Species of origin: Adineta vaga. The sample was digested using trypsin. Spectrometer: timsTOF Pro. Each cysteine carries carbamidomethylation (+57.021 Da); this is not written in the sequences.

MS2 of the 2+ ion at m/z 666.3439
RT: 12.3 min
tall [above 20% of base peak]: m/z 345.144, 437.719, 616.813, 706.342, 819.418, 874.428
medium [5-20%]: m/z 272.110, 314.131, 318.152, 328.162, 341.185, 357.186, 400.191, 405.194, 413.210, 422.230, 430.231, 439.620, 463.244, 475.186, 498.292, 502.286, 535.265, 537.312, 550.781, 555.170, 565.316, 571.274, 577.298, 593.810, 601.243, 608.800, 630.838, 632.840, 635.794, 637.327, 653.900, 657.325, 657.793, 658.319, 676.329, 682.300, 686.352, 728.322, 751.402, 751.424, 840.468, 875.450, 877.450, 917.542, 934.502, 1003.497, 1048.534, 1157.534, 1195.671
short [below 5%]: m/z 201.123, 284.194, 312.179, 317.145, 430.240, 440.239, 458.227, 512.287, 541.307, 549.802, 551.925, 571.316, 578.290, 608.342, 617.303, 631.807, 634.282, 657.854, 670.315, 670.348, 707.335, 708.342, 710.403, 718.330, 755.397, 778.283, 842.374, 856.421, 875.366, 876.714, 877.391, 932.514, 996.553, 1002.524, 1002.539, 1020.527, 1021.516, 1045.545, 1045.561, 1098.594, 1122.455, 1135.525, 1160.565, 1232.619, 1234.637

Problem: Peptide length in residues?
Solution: Residues: 11.

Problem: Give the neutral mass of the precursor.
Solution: 1330.673 Da; that is (m/z − 1.00728) times 2.

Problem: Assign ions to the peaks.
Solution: 312.18 y2 +HR; 440.24 y3 +Q; 577.30 y4 +H; 706.34 y5 +E; 932.51 y7 +LI; 1232.62 y10 +GQD; 616.81 y10++; 755.40 b7; 422.23 y3-H2O; 608.34 b6-H2O; 1003.50 b9-NH3

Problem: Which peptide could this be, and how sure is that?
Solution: VGQDLIEHQHR
Confidence: 0.99
Other possibilities: none

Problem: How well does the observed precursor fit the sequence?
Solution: The theoretical value, m/z 666.3444, yields a relative error of -0.7 ppm.